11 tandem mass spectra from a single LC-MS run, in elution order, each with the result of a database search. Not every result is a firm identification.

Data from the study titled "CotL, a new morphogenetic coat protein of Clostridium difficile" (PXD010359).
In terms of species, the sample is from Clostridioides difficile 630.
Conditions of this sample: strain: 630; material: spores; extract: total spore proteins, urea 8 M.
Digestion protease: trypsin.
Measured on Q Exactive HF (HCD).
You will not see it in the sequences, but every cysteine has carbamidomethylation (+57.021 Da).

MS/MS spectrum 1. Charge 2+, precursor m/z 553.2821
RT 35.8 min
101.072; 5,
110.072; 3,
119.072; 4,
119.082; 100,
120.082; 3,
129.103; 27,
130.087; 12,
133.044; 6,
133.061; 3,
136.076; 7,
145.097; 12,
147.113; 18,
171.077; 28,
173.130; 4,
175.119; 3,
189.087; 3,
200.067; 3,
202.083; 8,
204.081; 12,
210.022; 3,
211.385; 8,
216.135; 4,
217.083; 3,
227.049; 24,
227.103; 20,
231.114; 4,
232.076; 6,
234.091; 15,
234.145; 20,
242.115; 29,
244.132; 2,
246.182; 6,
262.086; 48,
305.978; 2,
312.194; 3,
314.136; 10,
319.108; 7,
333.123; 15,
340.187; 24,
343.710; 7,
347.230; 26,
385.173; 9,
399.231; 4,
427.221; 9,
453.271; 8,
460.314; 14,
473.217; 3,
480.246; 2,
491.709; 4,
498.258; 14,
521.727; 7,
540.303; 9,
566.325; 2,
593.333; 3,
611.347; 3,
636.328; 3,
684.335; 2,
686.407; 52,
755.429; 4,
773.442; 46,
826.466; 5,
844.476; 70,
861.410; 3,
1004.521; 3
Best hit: TCASPEILSK
Estimated confidence: 0.99
Modified residues: only the fixed ones
Calculated mass: 1104.5485 Da
Intensity explained: 61%
Protein: Aminotransferase (CD630_36640, Q181R8)
Location: 248-257
Termini: one end was not made by the enzyme
Marked peaks: 129.103 (y1-H2O) | 130.087 (y1-NH3) | 133.044 (immonium C(cam)) | 147.113 (y1) | 204.081 (int. CA-CO) | 216.135 (y2-H2O) | 227.103 (int. PE) | 232.076 (int. CA) | 234.091 (a2) | 234.145 (y2) | 262.086 (b2) | 314.136 (int. SPE) | 319.108 (int. CAS) | 333.123 (b3) | 340.187 (int. PEI) | 343.710 (y6 2+) | 347.230 (y3) | 385.173 (int. ASPE) | 427.221 (int. SPEI) | 453.271 (int. PEIL) | 460.314 (y4) | 540.303 (int. PEILS) | 686.407 (y6) | 755.429 (y7-H2O) | 773.442 (y7) | 826.466 (y8-H2O) | 844.476 (y8)

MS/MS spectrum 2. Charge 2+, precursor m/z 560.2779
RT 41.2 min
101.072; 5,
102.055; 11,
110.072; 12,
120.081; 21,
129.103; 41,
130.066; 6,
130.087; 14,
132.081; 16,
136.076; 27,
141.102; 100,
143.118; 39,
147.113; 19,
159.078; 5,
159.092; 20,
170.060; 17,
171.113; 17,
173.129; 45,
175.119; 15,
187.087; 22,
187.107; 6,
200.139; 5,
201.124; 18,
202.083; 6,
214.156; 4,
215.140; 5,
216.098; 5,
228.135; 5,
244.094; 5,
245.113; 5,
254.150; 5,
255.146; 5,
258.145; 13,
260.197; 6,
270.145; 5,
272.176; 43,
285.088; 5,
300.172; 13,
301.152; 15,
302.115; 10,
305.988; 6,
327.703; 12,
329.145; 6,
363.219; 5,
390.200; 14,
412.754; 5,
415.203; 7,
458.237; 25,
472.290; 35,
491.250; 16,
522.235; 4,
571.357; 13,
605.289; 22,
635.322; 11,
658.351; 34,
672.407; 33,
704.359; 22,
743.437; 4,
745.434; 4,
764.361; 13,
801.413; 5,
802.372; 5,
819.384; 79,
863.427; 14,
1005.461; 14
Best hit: LWDVNTNEK selected as M+1
Estimated confidence: 0.99
Modified residues: none
Calculated mass: 1117.5404 Da
Intensity explained: 34%
Protein: Phosphoribosylaminoimidazole-succinocarboxamide synthase (purC, Q18CV5)
Location: 197-205
Marked peaks: 102.055 (immonium E) | 129.103 (y1-H2O) | 130.087 (y1-NH3) | 147.113 (y1) | 159.092 (immonium W) | 258.145 (y2-H2O) | 272.176 (a2) | 300.172 (b2) | 329.145 (int. DVN) | 390.200 (y3) | 415.203 (b3) | 491.250 (y4) | 605.289 (y5) | 704.359 (y6) | 802.372 (y7-NH3) | 819.384 (y7) | 1005.461 (y8)

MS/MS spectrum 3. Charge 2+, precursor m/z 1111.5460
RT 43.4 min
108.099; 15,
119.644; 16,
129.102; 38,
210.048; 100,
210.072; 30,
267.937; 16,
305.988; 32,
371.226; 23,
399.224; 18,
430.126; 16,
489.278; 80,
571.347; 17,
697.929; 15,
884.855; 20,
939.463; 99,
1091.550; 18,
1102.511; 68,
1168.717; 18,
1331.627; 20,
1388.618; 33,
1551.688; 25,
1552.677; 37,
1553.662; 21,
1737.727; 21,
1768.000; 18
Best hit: LKELSVYGNDYPTHDGTGVR selected as M+1
Estimated confidence: 0.90
Modified residues: none
Calculated mass: 2220.0811 Da
Intensity explained: 42%
Protein: UDP-glucose 4-epimerase (galE, Q183E8)
Location: 211-230
Marked peaks: 371.226 (b3) | 489.278 (y5) | 571.347 (b5) | 939.463 (y9) | 1102.511 (y10) | 1388.618 (y13) | 1551.688 (y14)

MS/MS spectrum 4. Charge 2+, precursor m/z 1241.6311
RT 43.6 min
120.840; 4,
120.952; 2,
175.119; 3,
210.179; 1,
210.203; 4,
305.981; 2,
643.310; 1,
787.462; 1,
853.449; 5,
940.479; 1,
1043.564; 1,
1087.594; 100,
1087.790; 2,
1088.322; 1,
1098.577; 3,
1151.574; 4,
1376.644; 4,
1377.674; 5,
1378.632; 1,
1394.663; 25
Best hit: unknown

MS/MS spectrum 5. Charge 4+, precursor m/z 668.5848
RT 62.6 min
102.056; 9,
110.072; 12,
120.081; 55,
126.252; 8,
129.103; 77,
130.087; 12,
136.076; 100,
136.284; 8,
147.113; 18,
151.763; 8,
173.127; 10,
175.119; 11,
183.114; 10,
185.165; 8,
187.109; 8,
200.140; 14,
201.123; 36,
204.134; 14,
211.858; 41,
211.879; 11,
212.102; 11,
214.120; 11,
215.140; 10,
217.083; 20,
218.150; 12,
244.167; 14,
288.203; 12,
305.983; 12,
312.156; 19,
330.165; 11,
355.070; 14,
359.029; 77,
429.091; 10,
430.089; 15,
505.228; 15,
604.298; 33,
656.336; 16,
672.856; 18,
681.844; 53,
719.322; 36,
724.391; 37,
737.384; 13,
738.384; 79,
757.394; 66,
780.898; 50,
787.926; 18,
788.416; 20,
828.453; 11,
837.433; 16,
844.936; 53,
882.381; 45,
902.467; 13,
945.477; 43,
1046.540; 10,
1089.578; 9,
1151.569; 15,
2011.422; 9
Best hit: REAEAVASLSHPNIVNVYDVGEDGK selected as M+2
Estimated confidence: 0.98
Modified residues: none
Calculated mass: 2668.3093 Da
Intensity explained: 44%
Protein: non-specific serine/threonine protein kinase (stk, Q182R7)
Location: 57-81
Marked peaks: 102.056 (immonium E) | 110.072 (immonium H) | 129.103 (y1-H2O) | 130.087 (y1-NH3) | 136.076 (immonium Y) | 147.113 (y1) | 187.109 (y2-NH3) | 204.134 (y2) | 505.228 (y5) | 604.298 (y6) | 656.336 (b6) | 681.844 (b13 2+) | 719.322 (y7) | 738.384 (b14 2+) | 787.926 (b15 2+) | 844.936 (b16 2+) | 882.381 (y8) | 1151.569 (b11)

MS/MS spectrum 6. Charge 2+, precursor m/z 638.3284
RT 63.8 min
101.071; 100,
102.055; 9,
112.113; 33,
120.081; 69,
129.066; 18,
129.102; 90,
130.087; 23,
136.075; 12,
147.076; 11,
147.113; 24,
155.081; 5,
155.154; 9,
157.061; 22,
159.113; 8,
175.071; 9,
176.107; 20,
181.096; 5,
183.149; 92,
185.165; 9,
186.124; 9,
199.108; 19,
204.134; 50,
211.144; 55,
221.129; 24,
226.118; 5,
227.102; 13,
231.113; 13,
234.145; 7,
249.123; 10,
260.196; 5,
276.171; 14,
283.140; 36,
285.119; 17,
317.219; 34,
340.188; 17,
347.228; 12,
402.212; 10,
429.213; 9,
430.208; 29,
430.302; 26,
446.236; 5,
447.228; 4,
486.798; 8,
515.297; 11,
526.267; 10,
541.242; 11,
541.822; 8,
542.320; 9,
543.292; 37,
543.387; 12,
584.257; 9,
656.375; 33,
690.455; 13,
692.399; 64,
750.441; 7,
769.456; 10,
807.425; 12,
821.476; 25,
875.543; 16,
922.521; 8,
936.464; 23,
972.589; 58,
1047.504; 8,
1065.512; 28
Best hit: [Delta:H(2)C(2)]-LAEEDPTFTVK
Estimated confidence: 0.80
Marked peaks: 102.055 (immonium E) | 112.113 (a1) | 120.081 (immonium F) | 129.102 (y1-H2O) | 130.087 (y1-NH3) | 147.113 (y1) | 183.149 (a2) | 211.144 (b2) | 340.188 (b3) | 347.228 (y3) | 584.257 (b5) | 692.399 (y6) | 807.425 (y7) | 936.464 (y8) | 1047.504 (y9-H2O) | 1065.512 (y9)

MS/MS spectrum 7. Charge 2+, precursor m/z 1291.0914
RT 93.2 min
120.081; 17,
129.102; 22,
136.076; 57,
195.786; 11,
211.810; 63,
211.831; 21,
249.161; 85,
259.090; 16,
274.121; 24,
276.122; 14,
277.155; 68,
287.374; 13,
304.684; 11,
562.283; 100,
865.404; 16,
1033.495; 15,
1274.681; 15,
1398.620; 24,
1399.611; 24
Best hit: IYIGSFSDWISYDDNEIKTGQE selected as M+1
Estimated confidence: 0.60
Marked peaks: 120.081 (immonium F) | 136.076 (immonium Y) | 249.161 (a2) | 259.090 (y2-NH3) | 276.122 (y2) | 277.155 (b2) | 562.283 (y5) | 865.404 (b8-H2O) | 1033.495 (y9) | 1398.620 (y12)

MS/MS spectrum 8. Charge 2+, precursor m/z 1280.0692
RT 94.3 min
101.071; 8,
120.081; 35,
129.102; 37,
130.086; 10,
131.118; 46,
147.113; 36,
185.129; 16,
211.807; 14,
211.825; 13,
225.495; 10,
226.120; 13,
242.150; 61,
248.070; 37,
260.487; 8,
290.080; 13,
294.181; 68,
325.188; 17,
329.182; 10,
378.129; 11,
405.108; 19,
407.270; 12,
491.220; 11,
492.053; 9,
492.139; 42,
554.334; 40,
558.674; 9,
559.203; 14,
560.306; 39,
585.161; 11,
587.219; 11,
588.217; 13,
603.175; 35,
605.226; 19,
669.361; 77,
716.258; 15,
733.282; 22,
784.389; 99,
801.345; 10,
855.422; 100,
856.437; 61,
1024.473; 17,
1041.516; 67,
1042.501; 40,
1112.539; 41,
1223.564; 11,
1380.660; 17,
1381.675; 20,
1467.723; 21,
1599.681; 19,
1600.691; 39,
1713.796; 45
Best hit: IQSCEDLLDDEQAWAN[Deamidated]DFLFK selected as M+1
Estimated confidence: 0.90
Modified residues: deamidation on N16
Calculated mass: 2557.1319 Da
Intensity explained: 56%
Protein: (R)-2-hydroxy-4-methylpentanoate CoA-transferase (hadA, Q5U921)
Location: 318-338
Marked peaks: 101.071 (immonium Q) | 120.081 (immonium F) | 129.102 (y1-H2O) | 130.086 (y1-NH3) | 147.113 (y1) | 242.150 (b2) | 248.070 (int. SC) | 290.080 (int. CE) | 294.181 (y2) | 329.182 (b3) | 378.129 (int. N[Deamidated]DF) | 405.108 (int. CED) | 407.270 (y3) | 492.139 (int. SCED) | 554.334 (y4) | 669.361 (y5) | 716.258 (b6-NH3) | 733.282 (b6) | 784.389 (y6) | 855.422 (y7) | 1024.473 (y8-NH3) | 1112.539 (y9) | 1223.564 (y10-NH3)

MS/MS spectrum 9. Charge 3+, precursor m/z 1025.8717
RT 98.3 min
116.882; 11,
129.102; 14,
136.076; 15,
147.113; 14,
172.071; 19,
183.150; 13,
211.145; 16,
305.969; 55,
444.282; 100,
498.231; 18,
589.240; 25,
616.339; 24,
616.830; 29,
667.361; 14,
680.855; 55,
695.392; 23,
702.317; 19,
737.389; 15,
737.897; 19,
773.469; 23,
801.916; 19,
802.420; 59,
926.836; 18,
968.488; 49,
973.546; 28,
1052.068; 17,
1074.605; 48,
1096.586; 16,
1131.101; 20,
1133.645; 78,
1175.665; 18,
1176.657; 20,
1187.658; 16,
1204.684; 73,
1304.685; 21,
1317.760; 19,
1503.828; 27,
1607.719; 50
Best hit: [Carbamyl]-QTGCVLLASGSVQEVADIAPVAHLAAIEGR
Estimated confidence: 0.40
Marked peaks: 172.071 (b1) | 589.240 (b5) | 616.339 (y6) | 702.317 (b6) | 1052.068 (y21 2+) | 1131.101 (y23 2+) | 1133.645 (y11) | 1187.658 (y24 2+) | 1204.684 (y12) | 1317.760 (y13) | 1503.828 (y15)

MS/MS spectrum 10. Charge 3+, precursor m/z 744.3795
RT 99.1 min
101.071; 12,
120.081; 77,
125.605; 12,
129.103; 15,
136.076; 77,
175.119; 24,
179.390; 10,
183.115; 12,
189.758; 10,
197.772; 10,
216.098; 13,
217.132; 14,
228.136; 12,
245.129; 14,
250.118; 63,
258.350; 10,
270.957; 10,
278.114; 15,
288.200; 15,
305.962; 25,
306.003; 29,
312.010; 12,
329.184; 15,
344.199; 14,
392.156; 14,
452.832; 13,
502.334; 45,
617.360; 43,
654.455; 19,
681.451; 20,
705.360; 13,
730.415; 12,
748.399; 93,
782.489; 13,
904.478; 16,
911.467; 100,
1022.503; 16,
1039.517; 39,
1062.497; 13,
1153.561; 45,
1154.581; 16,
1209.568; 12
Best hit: NYNTLVATSLNQYMDTILR selected as M+1
Estimated confidence: 0.99
Modified residues: none
Calculated mass: 2229.1100 Da
Intensity explained: 62%
Protein: Aminotransferase, alanine--glyoxylate transaminase (CD630_25320, Q182L9)
Location: 318-336
Marked peaks: 101.071 (immonium Q) | 136.076 (immonium Y) | 175.119 (y1) | 216.098 (int. NT) | 228.136 (int. LN) | 250.118 (a2) | 278.114 (b2) | 288.200 (y2) | 329.184 (int. NTL) | 392.156 (b3) | 502.334 (y4) | 617.360 (y5) | 705.360 (b6) | 748.399 (y6) | 911.467 (y7) | 1022.503 (y8-NH3) | 1039.517 (y8) | 1153.561 (y9)

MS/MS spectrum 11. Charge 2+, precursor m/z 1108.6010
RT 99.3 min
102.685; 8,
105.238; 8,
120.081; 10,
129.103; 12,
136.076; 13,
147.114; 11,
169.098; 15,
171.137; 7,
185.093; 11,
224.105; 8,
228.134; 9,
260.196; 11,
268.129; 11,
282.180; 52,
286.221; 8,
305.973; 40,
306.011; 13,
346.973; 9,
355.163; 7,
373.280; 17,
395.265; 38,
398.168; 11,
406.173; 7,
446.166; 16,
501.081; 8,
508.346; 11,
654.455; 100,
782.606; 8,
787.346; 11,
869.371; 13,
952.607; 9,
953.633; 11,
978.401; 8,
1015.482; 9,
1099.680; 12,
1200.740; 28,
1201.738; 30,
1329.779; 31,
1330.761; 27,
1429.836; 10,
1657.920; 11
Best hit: SPTCLNNVETFANIPAIILK selected as M+1
Estimated confidence: 0.80
Marked peaks: 120.081 (immonium F) | 129.103 (y1-H2O) | 147.114 (y1) | 169.098 (int. PA) | 185.093 (b2) | 228.134 (int. LN) | 260.196 (y2) | 268.129 (b3-H2O) | 282.180 (int. IPA) | 373.280 (y3) | 395.265 (int. IPAI) | 446.166 (b4) | 508.346 (int. PAIIL) | 654.455 (y6) | 787.346 (b7) | 869.371 (b8-NH3) | 952.607 (y9) | 1099.680 (y10) | 1200.740 (y11) | 1201.738 (y11 iso1) | 1329.779 (y12)